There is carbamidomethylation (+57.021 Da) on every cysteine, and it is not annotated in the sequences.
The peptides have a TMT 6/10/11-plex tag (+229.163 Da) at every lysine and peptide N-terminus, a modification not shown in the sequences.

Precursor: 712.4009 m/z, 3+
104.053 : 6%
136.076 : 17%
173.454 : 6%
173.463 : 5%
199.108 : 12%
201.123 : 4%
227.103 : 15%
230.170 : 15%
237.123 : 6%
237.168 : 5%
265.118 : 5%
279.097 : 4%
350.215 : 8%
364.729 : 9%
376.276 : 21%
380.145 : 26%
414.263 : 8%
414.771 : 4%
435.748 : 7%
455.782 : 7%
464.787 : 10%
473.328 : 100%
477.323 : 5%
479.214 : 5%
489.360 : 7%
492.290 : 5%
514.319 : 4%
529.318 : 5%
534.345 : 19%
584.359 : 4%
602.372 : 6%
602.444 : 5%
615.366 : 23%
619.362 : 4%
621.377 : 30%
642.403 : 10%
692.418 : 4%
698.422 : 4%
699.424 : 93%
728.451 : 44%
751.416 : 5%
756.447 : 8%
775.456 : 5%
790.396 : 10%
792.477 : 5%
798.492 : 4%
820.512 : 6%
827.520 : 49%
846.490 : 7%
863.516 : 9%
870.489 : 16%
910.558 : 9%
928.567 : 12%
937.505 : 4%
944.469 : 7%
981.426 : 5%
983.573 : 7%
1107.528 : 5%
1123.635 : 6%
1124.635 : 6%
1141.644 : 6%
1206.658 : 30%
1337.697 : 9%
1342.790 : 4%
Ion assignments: imm(M) at 104.053; imm(Y) at 136.076; int(PE-CO) at 199.108; int(VT) at 201.123; int(PE) at 227.103; cleaved tag at 230.170; int(TY-CO) at 237.123; y2^2 at 237.168; int(TY) at 265.118; int(YD) at 279.097; y4^2 at 350.215; y1 at 376.276; int(TYD) at 380.145; y2 at 473.328; int(VTYD) at 479.214; b3 at 514.319; y3-H2O at 584.359; y3 at 602.372; b4 at 615.366; y4 at 699.424; b5 at 728.451; y5 at 798.492; b6 at 827.520; b7-H2O at 910.558; b7 at 928.567; b9 at 1206.658; b10 at 1337.697
Putative peptide: GINTLVTYDMVPEPK
Reliability: 0.99
Modifications: only the fixed ones | Molecular formula: C91[13C]8H161N19[15N]2O28S | Calculated monoisotopic mass: 2134.1750 Da | Error: +2.8 ppm | Share of listed intensity explained: 66% | Cleavages seen: 11 of 14 | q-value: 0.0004 | Protein's organism: Homo sapiens | Measured neutral mass: 2134.181 Da | Order taken from the database: G1-N3, Y8-D9

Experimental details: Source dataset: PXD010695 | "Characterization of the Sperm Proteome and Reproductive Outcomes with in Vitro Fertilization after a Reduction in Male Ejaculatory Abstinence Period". Species: Homo sapiens. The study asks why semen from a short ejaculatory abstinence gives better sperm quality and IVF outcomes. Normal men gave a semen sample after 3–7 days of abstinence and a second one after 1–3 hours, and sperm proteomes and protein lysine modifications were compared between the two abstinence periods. Experimental condition: material: sperm from semen; clinical group: normal. Peptides were generated by digestion with trypsin. Spectra were acquired by HCD fragmentation; the instrument was Orbitrap Fusion.